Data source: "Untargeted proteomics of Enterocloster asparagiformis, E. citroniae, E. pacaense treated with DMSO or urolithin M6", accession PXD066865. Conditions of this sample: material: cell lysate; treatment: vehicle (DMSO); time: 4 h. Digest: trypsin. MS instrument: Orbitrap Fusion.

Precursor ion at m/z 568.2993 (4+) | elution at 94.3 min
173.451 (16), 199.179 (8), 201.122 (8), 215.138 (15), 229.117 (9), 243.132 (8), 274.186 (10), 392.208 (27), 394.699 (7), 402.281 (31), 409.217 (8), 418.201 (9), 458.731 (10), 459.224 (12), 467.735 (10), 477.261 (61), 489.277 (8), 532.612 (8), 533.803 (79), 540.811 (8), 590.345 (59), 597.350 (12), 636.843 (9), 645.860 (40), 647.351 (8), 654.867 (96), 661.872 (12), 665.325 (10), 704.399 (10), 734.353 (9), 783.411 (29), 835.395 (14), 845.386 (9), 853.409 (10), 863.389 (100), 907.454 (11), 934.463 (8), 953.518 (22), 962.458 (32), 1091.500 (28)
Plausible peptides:
- GTLHLN[-17.0265]DEVEIIGIHEDVRK (confidence 35%)
Measured neutral mass: 2269.168 Da
Assigned peaks: 201.122 is int EV-CO, 215.138 is int TL, 229.117 is int EV, 243.132 is int EI, 392.208 is y6(2+), 402.281 is y3, 409.217 is b4, 477.261 is y8(2+), 533.803 is y9(2+), 590.345 is y10(2+), 645.860 is y11-H2O(2+), 654.867 is y11(2+), 704.399 is y12(2+), 734.353 is b7, 783.411 is y6, 835.395 is a8, 863.389 is b8, 934.463 is a9, 953.518 is y8, 962.458 is b9, 1091.500 is b10